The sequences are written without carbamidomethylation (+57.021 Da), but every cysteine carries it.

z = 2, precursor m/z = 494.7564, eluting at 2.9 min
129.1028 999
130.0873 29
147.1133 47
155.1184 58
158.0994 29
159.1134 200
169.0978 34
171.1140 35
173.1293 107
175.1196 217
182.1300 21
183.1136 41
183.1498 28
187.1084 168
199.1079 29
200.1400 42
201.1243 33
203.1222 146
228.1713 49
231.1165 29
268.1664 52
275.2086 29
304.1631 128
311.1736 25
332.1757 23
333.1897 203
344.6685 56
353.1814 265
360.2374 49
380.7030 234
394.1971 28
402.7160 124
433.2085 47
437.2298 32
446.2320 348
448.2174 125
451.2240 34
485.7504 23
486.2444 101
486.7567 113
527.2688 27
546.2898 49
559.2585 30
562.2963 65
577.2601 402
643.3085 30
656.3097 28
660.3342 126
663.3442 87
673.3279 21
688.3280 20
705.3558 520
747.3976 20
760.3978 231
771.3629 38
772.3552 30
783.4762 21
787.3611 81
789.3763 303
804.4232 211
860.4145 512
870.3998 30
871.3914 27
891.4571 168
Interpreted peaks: no assignments
Suggested sequence: not identified
Observed mass: 987.498 Da

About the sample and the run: The enzyme used for digestion was trypsin. The peptides were measured on Q Exactive HF.